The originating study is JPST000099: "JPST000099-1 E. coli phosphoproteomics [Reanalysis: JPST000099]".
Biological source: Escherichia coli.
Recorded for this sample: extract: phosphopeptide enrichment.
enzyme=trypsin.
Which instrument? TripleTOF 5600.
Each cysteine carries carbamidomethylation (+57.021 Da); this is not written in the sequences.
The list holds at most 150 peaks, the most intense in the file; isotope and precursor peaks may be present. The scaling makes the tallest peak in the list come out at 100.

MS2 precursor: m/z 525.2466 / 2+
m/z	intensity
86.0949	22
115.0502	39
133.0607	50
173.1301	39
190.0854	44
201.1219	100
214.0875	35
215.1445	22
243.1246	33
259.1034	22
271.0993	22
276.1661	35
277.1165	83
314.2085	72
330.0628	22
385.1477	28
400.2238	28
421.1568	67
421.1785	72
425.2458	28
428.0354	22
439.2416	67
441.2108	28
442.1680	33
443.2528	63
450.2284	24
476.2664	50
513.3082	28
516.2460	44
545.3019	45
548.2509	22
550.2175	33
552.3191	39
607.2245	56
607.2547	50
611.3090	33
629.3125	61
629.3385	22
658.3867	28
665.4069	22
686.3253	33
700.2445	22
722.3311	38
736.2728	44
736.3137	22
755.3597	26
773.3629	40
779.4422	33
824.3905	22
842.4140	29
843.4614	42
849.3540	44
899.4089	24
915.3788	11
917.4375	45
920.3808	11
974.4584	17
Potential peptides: {"SLLEGEGSSGGG": "very strong"}
Mods: none
Error: +10.8 ppm
Backbone bonds with an ion: 10 of 11
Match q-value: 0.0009
Observed mass: 1048.479 Da
Fragment ions: [(201.1219, "b2"), (277.1165, "y4"), (314.2085, "b3"), (443.2528, "b4"), (629.3125, "b6"), (607.2245, "y8"), (133.0607, "y2"), (917.4375, "b10"), (190.0854, "y3"), (736.2728, "y9"), (849.3540, "y10"), (773.3629, "b8"), (115.0502, "y2-H2O"), (173.1301, "a2"), (550.2175, "y7"), (611.3090, "b6-H2O"), (686.3253, "b7"), (425.2458, "b4-H2O"), (755.3597, "b8-H2O"), (899.4089, "b10-H2O"), (86.0949, "imm(L/I)"), (259.1034, "y4-H2O"), (974.4584, "b11")]